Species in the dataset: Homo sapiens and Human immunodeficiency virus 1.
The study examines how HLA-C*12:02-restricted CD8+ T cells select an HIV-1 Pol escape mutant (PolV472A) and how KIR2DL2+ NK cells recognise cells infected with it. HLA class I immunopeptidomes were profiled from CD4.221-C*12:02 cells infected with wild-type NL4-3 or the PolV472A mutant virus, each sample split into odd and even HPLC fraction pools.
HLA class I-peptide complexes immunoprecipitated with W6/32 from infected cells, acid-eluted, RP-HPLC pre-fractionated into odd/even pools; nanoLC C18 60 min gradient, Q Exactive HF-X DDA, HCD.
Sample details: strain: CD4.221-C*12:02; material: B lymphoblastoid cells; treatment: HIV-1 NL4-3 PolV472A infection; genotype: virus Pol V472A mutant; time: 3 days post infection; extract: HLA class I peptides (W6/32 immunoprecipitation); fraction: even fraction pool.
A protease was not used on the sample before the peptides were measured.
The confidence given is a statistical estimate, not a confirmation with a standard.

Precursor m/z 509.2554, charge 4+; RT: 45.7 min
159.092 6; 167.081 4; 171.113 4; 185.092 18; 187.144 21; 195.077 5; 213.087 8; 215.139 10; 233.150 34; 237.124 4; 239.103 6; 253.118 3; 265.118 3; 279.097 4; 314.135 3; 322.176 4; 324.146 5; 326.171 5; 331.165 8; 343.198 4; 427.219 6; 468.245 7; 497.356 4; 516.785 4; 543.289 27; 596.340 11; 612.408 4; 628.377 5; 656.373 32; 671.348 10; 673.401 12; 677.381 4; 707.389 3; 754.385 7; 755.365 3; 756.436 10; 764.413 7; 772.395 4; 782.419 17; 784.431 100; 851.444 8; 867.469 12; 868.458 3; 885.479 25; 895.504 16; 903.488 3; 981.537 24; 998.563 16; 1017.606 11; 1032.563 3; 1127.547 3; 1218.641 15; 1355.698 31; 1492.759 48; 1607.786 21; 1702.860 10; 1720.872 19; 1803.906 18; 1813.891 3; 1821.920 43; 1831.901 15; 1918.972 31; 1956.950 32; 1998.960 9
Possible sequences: {"DPTLDHHWHLWKKTYG": 0.99}
Mods: none | Chemical formula: C96H132N26O24 | Calculated mass: 2032.9908 Da | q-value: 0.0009 | Protein match: Cathepsin S (CTSS, P25774) | Observed mass: 2032.992 Da
Fragment ions:
  159.092 imm(W)
  185.092 a2
  187.144 internal TL-CO
  195.077 b2-H2O
  213.087 b2
  215.139 internal TL
  237.124 internal TY-CO
  239.103 y2
  265.118 internal TY
  314.135 b3
  324.146 internal HW
  427.219 b4
  468.245 y4
  516.785 y8^2
  596.340 y5
  764.413 y6-H2O
  782.419 y6
  895.504 y7
  1032.563 y8
  1218.641 y9
  1355.698 y10
  1492.759 y11
  1607.786 y12
  1702.860 y13-H2O
  1720.872 y13
  1803.906 y14-H2O
  1821.920 y14
  1918.972 y15